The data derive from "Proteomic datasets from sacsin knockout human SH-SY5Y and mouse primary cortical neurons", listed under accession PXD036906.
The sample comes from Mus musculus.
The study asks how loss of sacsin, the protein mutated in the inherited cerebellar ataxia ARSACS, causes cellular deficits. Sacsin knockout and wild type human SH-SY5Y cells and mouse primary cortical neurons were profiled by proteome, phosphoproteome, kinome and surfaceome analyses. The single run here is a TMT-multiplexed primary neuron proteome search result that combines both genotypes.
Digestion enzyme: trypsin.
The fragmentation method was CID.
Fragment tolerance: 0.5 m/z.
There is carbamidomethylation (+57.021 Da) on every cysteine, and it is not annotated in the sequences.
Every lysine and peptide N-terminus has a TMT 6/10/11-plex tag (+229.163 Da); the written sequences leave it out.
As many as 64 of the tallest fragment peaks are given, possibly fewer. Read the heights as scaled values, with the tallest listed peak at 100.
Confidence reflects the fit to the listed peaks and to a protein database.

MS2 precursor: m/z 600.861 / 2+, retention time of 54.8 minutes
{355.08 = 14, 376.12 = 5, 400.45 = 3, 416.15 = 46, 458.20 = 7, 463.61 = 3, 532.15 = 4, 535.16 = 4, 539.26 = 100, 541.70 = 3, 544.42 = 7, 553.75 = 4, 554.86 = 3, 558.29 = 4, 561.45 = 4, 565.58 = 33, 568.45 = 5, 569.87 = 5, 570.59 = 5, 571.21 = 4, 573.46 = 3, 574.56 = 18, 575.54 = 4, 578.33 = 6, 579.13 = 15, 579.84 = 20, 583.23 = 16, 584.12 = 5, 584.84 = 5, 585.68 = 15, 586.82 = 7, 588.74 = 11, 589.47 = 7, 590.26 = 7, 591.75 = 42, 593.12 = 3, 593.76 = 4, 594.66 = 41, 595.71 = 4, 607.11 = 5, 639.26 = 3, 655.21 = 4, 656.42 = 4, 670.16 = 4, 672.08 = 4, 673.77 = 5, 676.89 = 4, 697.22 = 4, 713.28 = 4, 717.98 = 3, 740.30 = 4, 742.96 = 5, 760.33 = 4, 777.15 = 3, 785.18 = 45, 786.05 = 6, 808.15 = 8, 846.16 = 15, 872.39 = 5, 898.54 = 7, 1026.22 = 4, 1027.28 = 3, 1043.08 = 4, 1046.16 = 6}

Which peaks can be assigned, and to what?
y3	416.15
b2	458.20
b3	571.21
precursor-H2O(2+)	591.75
b5	785.18
b5 M+1	786.05
y7	872.39
b6	898.54

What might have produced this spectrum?
VELVDIQR
Probability correct: 98%
Alternatives: n/a

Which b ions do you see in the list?
b2, b3, b5 and b6.

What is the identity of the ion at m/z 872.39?
The m/z 872.39 peak is y7, meaning the last 7 residues (ELVDIQR), charge 1+.